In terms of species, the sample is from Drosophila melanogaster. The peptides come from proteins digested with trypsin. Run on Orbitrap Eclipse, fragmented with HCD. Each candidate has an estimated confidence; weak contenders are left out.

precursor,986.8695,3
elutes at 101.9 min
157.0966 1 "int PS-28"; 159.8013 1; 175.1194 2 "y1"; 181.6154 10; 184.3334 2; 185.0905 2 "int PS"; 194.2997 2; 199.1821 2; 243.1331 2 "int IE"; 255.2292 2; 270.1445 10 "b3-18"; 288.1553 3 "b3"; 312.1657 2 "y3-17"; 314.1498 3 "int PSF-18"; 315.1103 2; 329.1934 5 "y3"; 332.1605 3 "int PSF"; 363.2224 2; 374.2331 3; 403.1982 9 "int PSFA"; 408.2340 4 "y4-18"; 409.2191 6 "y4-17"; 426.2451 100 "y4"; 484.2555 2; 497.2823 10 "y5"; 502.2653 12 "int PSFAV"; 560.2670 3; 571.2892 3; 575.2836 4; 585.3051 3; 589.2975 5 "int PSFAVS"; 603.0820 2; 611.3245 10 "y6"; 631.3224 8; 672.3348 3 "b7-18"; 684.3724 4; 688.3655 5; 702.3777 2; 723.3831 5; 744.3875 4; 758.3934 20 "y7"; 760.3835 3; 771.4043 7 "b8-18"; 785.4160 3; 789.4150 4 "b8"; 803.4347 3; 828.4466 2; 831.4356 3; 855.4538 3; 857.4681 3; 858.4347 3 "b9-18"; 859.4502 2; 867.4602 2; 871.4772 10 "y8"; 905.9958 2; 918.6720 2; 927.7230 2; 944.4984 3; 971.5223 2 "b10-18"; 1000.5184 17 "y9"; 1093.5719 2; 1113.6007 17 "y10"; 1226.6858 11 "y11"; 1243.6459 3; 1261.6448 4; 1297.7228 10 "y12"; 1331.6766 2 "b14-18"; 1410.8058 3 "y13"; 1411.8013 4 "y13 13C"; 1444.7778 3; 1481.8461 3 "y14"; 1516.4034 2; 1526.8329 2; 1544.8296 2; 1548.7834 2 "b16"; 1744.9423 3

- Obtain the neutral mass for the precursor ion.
  The value is 2957.587 Da, the product of (m/z − 1.00728) and 3.

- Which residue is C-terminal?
  That is arginine (R).

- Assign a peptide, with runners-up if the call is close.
  SSIPSFAVSITSATQALALIELFNAPPGR
Est. probability: 0.99

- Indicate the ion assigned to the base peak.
  The ion y4 accounts for m/z 426.2451: the last 4 residues (PPGR), charge 1+.

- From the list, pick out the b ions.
  b3, b8 and b16.

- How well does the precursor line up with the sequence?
  The computed m/z is 986.8694; the error is therefore +0.2 ppm.